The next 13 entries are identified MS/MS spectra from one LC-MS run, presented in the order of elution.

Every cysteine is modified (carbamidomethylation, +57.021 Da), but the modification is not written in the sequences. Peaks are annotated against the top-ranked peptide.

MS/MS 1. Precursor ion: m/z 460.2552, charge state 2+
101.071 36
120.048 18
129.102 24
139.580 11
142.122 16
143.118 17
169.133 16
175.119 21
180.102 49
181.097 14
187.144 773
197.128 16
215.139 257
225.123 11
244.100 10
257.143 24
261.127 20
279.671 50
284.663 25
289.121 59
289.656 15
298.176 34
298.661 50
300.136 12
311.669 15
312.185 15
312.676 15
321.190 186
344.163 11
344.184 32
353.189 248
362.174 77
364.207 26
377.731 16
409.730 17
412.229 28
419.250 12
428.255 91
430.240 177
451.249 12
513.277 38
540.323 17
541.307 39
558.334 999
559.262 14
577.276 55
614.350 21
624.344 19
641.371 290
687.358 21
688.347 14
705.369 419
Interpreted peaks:
558.334,y5
279.671,y5++
705.369,y6 +M(ox)
353.189,y6++
409.730,y7++ +I
215.139,b2 +TI
362.174,b3 +M(ox)
129.102,y1-H2O
540.323,y5-H2O
541.307,y5-NH3
641.371,y6-CH4SO
687.358,y6-H2O
688.347,y6-NH3
321.190,y6-CH4SO++
344.184,y6-H2O++
377.731,y7-CH4SO++
197.128,b2-H2O
298.176,b3-CH4SO
344.163,b3-H2O
187.144,a2
428.255,parent-CH4SO++
451.249,parent-H2O++
261.127,int IM(ox)
412.229,int PGTR
Rank 1: TIM(ox)PGTRK (good)
Theoretical neutral mass: 918.4957 Da | Matched intensity: 82% | Cleavages seen: 3 of 7 | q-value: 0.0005

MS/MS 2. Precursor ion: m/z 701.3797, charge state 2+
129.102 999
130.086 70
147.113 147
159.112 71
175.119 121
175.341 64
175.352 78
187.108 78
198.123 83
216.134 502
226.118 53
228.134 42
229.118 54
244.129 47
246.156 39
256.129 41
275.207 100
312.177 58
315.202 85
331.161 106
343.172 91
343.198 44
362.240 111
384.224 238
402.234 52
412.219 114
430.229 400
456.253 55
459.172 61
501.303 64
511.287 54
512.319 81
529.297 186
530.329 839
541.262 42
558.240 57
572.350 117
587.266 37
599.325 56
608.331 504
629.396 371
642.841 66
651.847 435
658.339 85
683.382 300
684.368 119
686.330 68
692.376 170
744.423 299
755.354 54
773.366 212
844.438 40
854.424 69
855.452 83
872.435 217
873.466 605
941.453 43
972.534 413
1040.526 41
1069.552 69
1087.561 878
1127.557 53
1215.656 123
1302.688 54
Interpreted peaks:
147.113,y1 +K
275.207,y2 +K
362.240,y3 +S
530.329,y5 +PA
629.396,y6 +V
744.423,y7 +D
873.466,y8 +E
972.534,y9 +V
1087.561,y10 +D
1215.656,y11 +K
608.331,y11++
1302.688,y12 +S
651.847,y12++
187.108,b2 +VS
315.202,b3 +K
430.229,b4 +D
529.297,b5 +V
658.339,b6 +E
773.366,b7 +D
872.435,b8 +V
1040.526,b10 +PA
1127.557,b11 +S
129.102,y1-H2O
130.086,y1-NH3
512.319,y5-H2O
855.452,y8-H2O
1069.552,y10-H2O
599.325,y11-H2O++
642.841,y12-H2O++
412.219,b4-H2O
511.287,b5-H2O
755.354,b7-H2O
854.424,b8-H2O
159.112,a2
402.234,a4
501.303,a5
844.438,a8
692.376,parent-H2O++
198.123,int SK-H2O
216.134,int SK
229.118,int VE
244.129,int KD
256.129,int PAS
331.161,int SKD
343.198,int KDV
384.224,int PASK
459.172,int DVED
Rank 1: VSKDVEDVPASKK (firm)
Theoretical neutral mass: 1400.7511 Da | Matched intensity: 87% | Cleavages seen: 11 of 12 | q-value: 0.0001

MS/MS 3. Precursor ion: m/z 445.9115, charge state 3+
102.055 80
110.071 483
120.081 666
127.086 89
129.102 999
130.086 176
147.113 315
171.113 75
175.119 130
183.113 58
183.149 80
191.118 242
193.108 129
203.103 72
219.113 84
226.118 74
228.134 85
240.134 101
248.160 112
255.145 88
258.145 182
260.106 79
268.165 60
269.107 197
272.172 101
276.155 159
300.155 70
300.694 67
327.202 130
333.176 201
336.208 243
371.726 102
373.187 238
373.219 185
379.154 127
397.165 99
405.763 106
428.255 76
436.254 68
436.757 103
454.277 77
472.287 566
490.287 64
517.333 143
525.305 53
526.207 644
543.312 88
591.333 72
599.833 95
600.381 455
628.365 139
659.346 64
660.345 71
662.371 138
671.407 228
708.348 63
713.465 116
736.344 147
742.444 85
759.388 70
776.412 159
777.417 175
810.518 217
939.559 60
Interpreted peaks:
175.119,y1 +R
272.172,y2 +P
373.219,y3 +T
472.287,y4 +V
600.381,y5 +K
300.694,y5++
713.465,y6 +L
810.518,y7 +P
405.763,y7++
939.559,y8 +E
599.833,y10++ +MQ
269.107,b2 +HM
397.165,b3 +Q
526.207,b4 +E
736.344,b6 +PL
255.145,y2-NH3
454.277,y4-H2O
228.134,y4-NH3++
525.305,y9-H2O++
379.154,b3-H2O
708.348,a6
102.055,Imm-E
110.071,Imm-H
Rank 1: HMQEPLKVTPR (firm)
Theoretical neutral mass: 1334.7129 Da | Matched intensity: 40% | Cleavages seen: 10 of 10 | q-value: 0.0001

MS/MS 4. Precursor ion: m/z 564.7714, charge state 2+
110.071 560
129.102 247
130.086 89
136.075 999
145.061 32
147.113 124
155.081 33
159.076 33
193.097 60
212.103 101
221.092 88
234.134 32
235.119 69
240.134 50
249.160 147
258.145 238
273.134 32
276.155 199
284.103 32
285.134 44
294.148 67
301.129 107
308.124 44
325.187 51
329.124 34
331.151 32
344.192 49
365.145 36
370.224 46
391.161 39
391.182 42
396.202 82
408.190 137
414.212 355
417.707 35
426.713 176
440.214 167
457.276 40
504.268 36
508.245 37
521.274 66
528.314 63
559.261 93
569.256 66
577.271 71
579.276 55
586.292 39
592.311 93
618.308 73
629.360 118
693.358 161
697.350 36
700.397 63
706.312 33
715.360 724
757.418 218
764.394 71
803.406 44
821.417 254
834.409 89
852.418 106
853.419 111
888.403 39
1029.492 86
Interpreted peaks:
147.113,y1 +K
294.148,y2 +M(ox)
408.190,y3 +N
521.274,y4 +L
592.311,y5 +A
693.358,y6 +T
764.394,y7 +A
821.417,y8 +G
145.061,b2 +SG
308.124,b3 +Y
365.145,b4 +G
129.102,y1-H2O
130.086,y1-NH3
344.192,y3-CH4SO
391.161,y3-NH3
457.276,y4-CH4SO
528.314,y5-CH4SO
629.360,y6-CH4SO
700.397,y7-CH4SO
757.418,y8-CH4SO
803.406,y8-H2O
136.075,Imm-Y
Rank 1: SGYGATALNM(ox)K (firm)
Theoretical neutral mass: 1127.5281 Da | Matched intensity: 40% | Cleavages seen: 9 of 10 | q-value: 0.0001

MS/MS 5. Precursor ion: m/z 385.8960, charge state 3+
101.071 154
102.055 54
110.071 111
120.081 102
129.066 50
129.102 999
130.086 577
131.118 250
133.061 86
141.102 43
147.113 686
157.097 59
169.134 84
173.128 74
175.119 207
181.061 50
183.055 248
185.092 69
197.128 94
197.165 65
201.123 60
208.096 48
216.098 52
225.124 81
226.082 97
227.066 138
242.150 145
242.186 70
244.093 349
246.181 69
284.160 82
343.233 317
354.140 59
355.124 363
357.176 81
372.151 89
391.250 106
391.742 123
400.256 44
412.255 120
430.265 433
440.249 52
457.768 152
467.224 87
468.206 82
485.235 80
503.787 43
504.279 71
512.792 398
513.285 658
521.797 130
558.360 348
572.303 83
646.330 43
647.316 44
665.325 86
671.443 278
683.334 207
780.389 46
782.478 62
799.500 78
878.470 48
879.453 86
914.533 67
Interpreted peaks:
147.113,y1 +K
246.181,y2 +V
343.233,y3 +P
430.265,y4 +S
558.360,y5 +K
671.443,y6 +L
799.500,y7 +Q
400.256,y7++
914.533,y8 +D
457.768,y8++
521.797,y9++ +Q
242.150,b2 +LQ
357.176,b3 +D
485.235,b4 +Q
129.102,y1-H2O
130.086,y1-NH3
412.255,y4-H2O
782.478,y7-NH3
391.250,y7-H2O++
391.742,y7-NH3++
512.792,y9-H2O++
513.285,y9-NH3++
225.124,b2-NH3
467.224,b4-H2O
468.206,b4-NH3
157.097,int SP-CO
169.134,int PV-CO
185.092,int SP
197.128,int PV
216.098,int QD-CO
242.186,int LK
244.093,int QD
284.160,int SPV
372.151,int QDQ
101.071,Imm-Q
Rank 1: LQDQLKSPVK (firm)
Theoretical neutral mass: 1154.6659 Da | Matched intensity: 71% | Cleavages seen: 9 of 9 | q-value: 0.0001

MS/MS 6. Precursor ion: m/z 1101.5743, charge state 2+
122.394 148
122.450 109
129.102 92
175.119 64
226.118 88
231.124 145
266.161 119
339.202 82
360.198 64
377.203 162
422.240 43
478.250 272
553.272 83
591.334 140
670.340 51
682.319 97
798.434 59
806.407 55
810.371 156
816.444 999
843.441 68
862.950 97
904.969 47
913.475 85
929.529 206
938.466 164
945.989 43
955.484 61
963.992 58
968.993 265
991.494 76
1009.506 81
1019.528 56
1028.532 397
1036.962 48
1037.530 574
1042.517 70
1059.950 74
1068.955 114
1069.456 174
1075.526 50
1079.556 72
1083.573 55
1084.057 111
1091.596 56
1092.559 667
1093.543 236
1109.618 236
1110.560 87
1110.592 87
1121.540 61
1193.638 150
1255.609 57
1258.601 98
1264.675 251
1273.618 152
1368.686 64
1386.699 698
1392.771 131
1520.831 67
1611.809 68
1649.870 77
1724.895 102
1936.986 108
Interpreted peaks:
377.203,y3 +TEK
478.250,y4 +T
591.334,y5 +L
816.444,y7 +PQ
929.529,y8 +L
1193.638,y10 +TY
1264.675,y11 +A
1392.771,y12 +K
1520.831,y13 +Q
1649.870,y14 +E
1936.986,y17 +GTE
968.993,y17++
1037.530,y18++ +H
266.161,b2 +KH
553.272,b5 +GTE
682.319,b6 +E
810.371,b7 +Q
938.466,b8 +K
1009.506,b9 +A
1110.560,b10 +T
1273.618,b11 +Y
1386.699,b12 +L
1611.809,b14 +PQ
806.407,b14++
1724.895,b15 +L
862.950,b15++
913.475,b16++ +T
963.992,b17++ +T
129.102,y1-H2O
798.434,y7-H2O
991.494,b9-H2O
1255.609,b11-H2O
1368.686,b12-H2O
904.969,b16-NH3++
955.484,b17-NH3++
1092.559,parent-H2O++
226.118,int PQ
339.202,int LPQ
670.340,int PQLTTE
Rank 1: KHGTEEQKATYLPQLTTEK (firm)
Theoretical neutral mass: 2201.1328 Da | Matched intensity: 72% | Cleavages seen: 14 of 18 | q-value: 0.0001

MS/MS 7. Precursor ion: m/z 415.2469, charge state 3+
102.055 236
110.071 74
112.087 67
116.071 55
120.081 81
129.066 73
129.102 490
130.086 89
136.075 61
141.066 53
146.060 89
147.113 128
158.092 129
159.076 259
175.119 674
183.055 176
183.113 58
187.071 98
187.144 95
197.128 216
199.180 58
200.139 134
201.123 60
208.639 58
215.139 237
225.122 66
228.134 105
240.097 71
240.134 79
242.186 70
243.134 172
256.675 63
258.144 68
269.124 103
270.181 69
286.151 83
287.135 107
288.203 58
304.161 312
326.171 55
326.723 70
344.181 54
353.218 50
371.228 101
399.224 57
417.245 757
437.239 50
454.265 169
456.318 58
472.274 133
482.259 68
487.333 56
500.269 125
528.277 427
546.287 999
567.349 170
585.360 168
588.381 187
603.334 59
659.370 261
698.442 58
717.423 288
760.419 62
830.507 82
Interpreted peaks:
175.119,y1 +R
304.161,y2 +E
417.245,y3 +I
546.287,y4 +E
659.370,y5 +L
760.419,y6 +T
242.186,b2 +IK
371.228,b3 +E
585.360,b5 +LT
698.442,b6 +L
158.092,y1-NH3
286.151,y2-H2O
287.135,y2-NH3
528.277,y4-H2O
353.218,b3-H2O
567.349,b5-H2O
187.144,int LT-CO
197.128,int LT-H2O
215.139,int LT
225.122,int EL-H2O
240.134,int KE-H2O
243.134,int EL
258.144,int KE
326.171,int ELT-H2O
344.181,int ELT
472.274,int KELT
102.055,Imm-E
112.087,Imm-R-NH3
Rank 1: IKELTLEIER (firm)
Theoretical neutral mass: 1242.7184 Da | Matched intensity: 61% | Cleavages seen: 8 of 9 | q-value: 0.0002

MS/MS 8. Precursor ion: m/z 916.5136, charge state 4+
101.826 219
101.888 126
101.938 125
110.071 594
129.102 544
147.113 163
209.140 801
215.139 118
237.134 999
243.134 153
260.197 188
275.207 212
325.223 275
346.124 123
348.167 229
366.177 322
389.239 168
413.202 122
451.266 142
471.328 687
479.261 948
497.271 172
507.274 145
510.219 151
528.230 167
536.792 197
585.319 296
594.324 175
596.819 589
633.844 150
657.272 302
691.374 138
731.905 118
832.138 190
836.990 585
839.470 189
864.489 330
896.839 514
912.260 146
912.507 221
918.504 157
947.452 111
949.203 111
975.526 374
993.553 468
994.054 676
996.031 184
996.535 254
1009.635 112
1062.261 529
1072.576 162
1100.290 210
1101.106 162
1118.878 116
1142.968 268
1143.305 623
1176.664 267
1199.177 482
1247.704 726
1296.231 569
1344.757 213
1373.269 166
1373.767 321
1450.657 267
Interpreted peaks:
147.113,y1 +K
275.207,y2 +K
471.328,y4 +PV
1009.635,y9
836.990,y15++
993.553,y18++ +PSE
1199.177,y22++
1247.704,y23++ +P
832.138,y23+++
1296.231,y24++ +P
864.489,y24+++
1344.757,y25++ +P
896.839,y25+++
1373.269,y26++ +G
1062.261,y30+++
1142.968,y32+++ +EI
237.134,b2 +HV
366.177,b3 +E
479.261,b4 +I
918.504,b8
975.526,b9 +G
1072.576,b10 +P
536.792,b10++
585.319,b11++ +P
633.844,b12++ +P
731.905,b14++ +PV
839.470,b16++ +SK
996.031,b19++ +PSE
129.102,y1-H2O
348.167,b3-H2O
209.140,a2
451.266,a4
912.260,parent-NH3++++
215.139,int EI-CO
243.134,int EI
325.223,int PVK
497.271,int PKDVG
594.324,int PKDVGP
110.071,Imm-H
912.507,parent-NH3++++ isotope
994.054,y18++ isotope
996.535,b19++ isotope
1143.305,y32+++ isotope
1373.767,y26++ isotope
Rank 1: HVEIPKDVGPPPPVSKPSEPRPSPEPQISIPVKK (good)
Theoretical neutral mass: 3662.0196 Da | Matched intensity: 81% | Cleavages seen: 15 of 33 | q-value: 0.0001

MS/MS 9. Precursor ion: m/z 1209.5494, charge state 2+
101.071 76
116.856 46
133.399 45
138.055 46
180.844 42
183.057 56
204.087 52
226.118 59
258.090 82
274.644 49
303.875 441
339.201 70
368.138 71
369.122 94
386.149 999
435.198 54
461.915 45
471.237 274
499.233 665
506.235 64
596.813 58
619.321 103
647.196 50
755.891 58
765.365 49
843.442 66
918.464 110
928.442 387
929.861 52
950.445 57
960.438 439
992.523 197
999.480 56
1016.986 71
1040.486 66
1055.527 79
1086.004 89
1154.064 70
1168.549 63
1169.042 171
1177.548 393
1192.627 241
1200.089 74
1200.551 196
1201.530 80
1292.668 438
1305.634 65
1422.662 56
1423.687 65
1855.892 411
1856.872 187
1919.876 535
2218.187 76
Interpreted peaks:
435.198,y3 +CQK
506.235,y4 +A
619.321,y5 +L
918.464,y8 +GIE
1055.527,y9 +H
1305.634,y11 +YS
1919.876,y18
960.438,y18++
1016.986,y19++ +L
258.090,b2 +CP
386.149,b3 +Q
499.233,b4 +L
843.442,y7-H2O
928.442,y18-CH4SO++
368.138,b3-H2O
369.122,b3-NH3
471.237,a4
1177.548,parent-CH4SO++
1200.551,parent-H2O++
226.118,int PQ
339.201,int PQL
101.071,Imm-Q
Rank 1: CPQLPGGGAQM(ox)YSHGIELACQK (good)
Theoretical neutral mass: 2417.0926 Da | Matched intensity: 59% | Cleavages seen: 9 of 21 | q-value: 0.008

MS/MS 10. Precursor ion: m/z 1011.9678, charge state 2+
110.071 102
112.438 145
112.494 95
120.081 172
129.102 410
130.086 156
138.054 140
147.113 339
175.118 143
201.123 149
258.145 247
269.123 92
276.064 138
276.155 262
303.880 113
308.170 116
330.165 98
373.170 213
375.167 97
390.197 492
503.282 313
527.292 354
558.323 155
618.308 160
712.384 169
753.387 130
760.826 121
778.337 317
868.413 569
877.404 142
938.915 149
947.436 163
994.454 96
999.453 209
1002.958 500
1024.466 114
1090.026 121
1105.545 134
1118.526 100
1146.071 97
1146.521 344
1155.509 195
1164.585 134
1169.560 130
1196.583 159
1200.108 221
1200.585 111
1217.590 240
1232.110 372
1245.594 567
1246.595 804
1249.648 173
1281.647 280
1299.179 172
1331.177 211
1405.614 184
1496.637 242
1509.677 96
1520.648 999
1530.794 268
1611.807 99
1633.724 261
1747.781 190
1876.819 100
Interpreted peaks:
147.113,y1 +K
276.155,y2 +E
390.197,y3 +N
503.282,y4 +I
618.308,y5 +D
778.337,y6 +C
877.404,y7 +V
1024.466,y8 +F
1155.509,y9 +M
1496.637,y12 +PED
947.436,y15++ +RIQ
527.292,b4
753.387,b6 +PE
868.413,b7 +D
999.453,b8 +M
1146.521,b9 +F
1245.594,b10 +V
1405.614,b11 +C
1520.648,b12 +D
760.826,b12++
1633.724,b13 +I
1747.781,b14 +N
1876.819,b15 +E
938.915,b15++
129.102,y1-H2O
130.086,y1-NH3
258.145,y2-H2O
373.170,y3-NH3
269.123,b2-NH3
1118.526,a9
1217.590,a10
1002.958,parent-H2O++
276.064,int CD
120.081,Imm-F
1246.595,b10 isotope
Rank 1: ERIQPEDMFVCDINEK (firm)
Theoretical neutral mass: 2021.9187 Da | Matched intensity: 69% | Cleavages seen: 12 of 15 | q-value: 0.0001

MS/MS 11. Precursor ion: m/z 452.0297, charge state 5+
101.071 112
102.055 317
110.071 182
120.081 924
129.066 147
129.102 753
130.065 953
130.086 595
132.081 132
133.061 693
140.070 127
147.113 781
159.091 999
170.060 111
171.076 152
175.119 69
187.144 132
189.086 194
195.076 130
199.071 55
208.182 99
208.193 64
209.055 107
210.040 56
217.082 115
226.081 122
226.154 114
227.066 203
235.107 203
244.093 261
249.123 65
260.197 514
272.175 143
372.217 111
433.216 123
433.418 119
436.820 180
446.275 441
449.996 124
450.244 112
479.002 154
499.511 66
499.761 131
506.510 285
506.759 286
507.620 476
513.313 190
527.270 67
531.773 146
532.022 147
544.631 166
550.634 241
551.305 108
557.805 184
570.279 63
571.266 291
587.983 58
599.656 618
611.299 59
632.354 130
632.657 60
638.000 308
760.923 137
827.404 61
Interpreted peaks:
147.113,y1 +K
260.197,y2 +L
446.275,y3 +W
632.354,y4 +W
557.805,y8++
760.923,y11++ +HRI
507.620,y11+++
550.634,y12+++ +E
599.656,y13+++ +F
638.000,y14+++ +D
244.093,b2 +DQ
129.102,y1-H2O
130.086,y1-NH3
226.081,b2-H2O
227.066,b2-NH3
189.086,int TD-CO
199.071,int TD-H2O
217.082,int TD
226.154,int PK
570.279,int FEHR
101.071,Imm-Q
102.055,Imm-E
110.071,Imm-H
120.081,Imm-F
159.091,Imm-W
Rank 1: DQTDFEHRIPKEQWWLK (firm)
Theoretical neutral mass: 2255.1124 Da | Matched intensity: 58% | Cleavages seen: 10 of 16 | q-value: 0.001

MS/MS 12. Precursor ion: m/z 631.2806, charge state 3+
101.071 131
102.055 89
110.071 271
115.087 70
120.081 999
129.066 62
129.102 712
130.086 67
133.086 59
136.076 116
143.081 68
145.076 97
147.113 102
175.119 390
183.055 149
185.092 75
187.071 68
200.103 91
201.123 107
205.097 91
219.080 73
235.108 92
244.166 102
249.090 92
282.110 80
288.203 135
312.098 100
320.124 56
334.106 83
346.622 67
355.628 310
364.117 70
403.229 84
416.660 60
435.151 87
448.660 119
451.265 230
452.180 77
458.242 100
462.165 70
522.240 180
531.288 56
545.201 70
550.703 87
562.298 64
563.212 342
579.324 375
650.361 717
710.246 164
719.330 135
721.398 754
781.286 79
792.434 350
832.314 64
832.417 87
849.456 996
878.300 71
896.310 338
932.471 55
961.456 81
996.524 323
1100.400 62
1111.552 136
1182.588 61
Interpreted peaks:
175.119,y1 +R
288.203,y2 +L
451.265,y3 +Y
579.324,y4 +Q
650.361,y5 +A
721.398,y6 +A
792.434,y7 +A
849.456,y8 +G
996.524,y9 +F
1111.552,y10 +D
1182.588,y11 +A
249.090,b2 +M(ox)T
364.117,b3 +D
435.151,b4 +A
563.212,b5 +Q
710.246,b6 +M(ox)
781.286,b7 +A
896.310,b8 +D
1100.400,b10 +FG
562.298,y4-NH3
185.092,b2-CH4SO
545.201,b5-H2O
832.314,b8-CH4SO
878.300,b8-H2O
115.087,int AA-CO
129.066,int GA
143.081,int AA
187.071,int DA
200.103,int AQ
205.097,int FG
219.080,int M(ox)A
320.124,int DFG
334.106,int M(ox)AD
462.165,int DAQM(ox)
101.071,Imm-Q
120.081,Imm-F
136.076,Imm-Y
Rank 1: M(ox)TDAQM(ox)ADFGAAAQYLR (firm)
Theoretical neutral mass: 1890.8240 Da | Matched intensity: 69% | Cleavages seen: 15 of 16 | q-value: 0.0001

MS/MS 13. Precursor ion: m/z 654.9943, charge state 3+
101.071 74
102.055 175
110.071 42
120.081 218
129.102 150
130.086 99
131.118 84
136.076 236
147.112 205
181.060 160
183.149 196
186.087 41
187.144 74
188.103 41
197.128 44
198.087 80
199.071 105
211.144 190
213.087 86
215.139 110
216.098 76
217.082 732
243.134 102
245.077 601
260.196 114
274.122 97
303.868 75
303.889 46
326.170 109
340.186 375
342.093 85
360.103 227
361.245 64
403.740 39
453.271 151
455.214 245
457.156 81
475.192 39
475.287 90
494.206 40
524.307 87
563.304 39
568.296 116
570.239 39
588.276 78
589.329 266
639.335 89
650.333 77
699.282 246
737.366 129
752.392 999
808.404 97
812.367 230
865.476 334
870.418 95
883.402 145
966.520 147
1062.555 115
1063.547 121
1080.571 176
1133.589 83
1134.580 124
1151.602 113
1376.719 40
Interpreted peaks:
147.112,y1 +K
260.196,y2 +I
361.245,y3 +T
475.287,y4 +N
589.329,y5 +N
752.392,y6 +Y
865.476,y7 +L
966.520,y8 +T
1080.571,y9 +N
1151.602,y10 +A
245.077,b2 +DE
360.103,b3 +D
457.156,b4 +P
570.239,b5 +L
699.282,b6 +E
812.367,b7 +L
883.402,b8 +A
129.102,y1-H2O
130.086,y1-NH3
1062.555,y9-H2O
1063.547,y9-NH3
1133.589,y10-H2O
1134.580,y10-NH3
342.093,b3-H2O
217.082,a2
183.149,int PL-CO
186.087,int AN
187.144,int TL-CO
188.103,int NT-CO
197.128,int TL-H2O
198.087,int NT-H2O
211.144,int PL
213.087,int DP
215.139,int TL
216.098,int NT
243.134,int LE
326.170,int DPL
340.186,int PLE
453.271,int PLEL
455.214,int EDPL
524.307,int PLELA
102.055,Imm-E
136.076,Imm-Y
Rank 1: DEDPLELANTLYNNTIK (firm)
Theoretical neutral mass: 1961.9582 Da | Matched intensity: 82% | Cleavages seen: 15 of 16 | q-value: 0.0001

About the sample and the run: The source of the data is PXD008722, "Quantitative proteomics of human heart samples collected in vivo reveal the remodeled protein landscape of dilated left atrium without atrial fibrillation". The sample comes from Homo sapiens. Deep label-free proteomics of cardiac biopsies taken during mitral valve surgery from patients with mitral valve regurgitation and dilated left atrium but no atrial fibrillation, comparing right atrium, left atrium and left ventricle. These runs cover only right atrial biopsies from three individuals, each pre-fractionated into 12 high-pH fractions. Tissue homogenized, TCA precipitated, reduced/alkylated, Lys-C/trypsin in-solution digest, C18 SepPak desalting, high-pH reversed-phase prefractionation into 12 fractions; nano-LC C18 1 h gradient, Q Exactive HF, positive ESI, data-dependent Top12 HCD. Conditions of this sample: material: right atrium biopsy; clinical group: mitral valve regurgitation; fraction: 10. Digest: trypsin. Fragmentation used: HCD.